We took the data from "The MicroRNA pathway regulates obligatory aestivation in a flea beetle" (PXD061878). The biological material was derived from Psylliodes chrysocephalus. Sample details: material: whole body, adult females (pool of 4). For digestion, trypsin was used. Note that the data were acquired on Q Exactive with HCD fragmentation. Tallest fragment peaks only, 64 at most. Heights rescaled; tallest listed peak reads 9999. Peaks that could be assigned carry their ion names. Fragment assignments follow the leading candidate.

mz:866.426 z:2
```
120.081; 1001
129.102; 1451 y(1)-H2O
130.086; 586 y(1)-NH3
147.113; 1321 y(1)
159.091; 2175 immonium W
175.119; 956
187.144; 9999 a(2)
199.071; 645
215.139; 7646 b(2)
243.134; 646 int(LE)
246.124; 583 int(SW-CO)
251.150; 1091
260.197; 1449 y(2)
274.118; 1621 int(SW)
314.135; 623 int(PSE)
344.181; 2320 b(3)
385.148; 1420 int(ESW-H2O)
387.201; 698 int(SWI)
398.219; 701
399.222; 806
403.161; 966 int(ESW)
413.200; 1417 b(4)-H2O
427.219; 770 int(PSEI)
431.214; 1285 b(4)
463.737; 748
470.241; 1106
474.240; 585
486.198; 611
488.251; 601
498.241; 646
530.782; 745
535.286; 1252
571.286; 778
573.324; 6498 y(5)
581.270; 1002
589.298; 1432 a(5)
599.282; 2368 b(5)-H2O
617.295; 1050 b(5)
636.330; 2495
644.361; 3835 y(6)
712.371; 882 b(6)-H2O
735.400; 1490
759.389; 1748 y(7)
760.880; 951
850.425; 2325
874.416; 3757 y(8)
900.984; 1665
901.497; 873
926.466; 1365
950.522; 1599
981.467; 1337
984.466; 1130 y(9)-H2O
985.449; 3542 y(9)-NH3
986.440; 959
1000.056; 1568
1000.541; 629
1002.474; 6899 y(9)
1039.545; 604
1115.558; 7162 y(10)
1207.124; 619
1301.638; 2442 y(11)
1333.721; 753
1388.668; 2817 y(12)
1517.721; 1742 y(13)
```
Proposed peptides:
  TLESWIQDDAPSEIK, 99%
PTMs: none
Monoisotopic mass: 1730.8363 Da
Explained intensity: 72%
Bond coverage: 11 of 14
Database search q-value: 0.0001
From protein: Annexin (PSYICH_LOCUS8750, A0A9P0GAD9)
Protein's organism: Psylliodes chrysocephalus
Neutral mass: 1730.837 Da